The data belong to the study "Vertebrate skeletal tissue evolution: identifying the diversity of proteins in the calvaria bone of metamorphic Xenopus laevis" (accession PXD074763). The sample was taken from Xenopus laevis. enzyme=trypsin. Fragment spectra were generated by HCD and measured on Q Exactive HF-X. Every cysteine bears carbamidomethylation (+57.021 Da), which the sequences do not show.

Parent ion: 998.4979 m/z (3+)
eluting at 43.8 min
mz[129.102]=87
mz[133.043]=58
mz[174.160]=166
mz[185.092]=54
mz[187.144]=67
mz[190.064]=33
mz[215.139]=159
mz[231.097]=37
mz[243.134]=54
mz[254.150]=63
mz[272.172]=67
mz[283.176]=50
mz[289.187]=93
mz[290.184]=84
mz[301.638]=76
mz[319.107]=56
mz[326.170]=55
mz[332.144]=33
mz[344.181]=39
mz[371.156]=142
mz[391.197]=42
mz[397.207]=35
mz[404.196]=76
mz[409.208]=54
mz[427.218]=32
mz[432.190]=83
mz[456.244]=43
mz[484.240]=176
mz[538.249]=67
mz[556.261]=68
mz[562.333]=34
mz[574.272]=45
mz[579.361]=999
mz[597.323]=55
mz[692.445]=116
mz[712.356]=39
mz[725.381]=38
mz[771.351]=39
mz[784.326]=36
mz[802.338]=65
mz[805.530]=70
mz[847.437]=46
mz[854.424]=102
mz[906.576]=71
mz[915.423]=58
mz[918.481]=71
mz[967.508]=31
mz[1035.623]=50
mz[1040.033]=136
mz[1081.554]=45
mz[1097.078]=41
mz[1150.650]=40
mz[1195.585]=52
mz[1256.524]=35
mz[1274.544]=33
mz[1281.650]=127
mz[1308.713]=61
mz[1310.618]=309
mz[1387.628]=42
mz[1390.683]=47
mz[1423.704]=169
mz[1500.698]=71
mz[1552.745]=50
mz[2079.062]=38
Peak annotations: y2 +PR 272.172; y5 +PPI 579.361; y5++ 290.184; y6 +I 692.445; y7 +L 805.530; y8 +T 906.576; y9 +E 1035.623; y10 +D 1150.650; y12 +GT 1308.713; y19 2079.062; y19++ 1040.033; y24++ 1281.650; b2 +IT 215.139; b4 +GC 432.190; b8 802.338; b9 +I 915.423; y5-NH3 562.333; b3-H2O 254.150; b8-H2O 784.326; a2 187.144; a4 404.196; internal P[Oxidation]A 185.092; internal ET 231.097; internal PGK 283.176; internal TGC 319.107; internal DIP 326.170; internal ETL 344.181; internal P[Oxidation]AAD 371.156; internal ADIP 397.207; internal P[Oxidation]AADI 484.240; imm(C(cam)) 133.043
Proposed peptides:
1. ITGCP[Oxidation]AADIPGKEETEGTDETLIPPIPR [doubtful]
Neutral mass: 2992.472 Da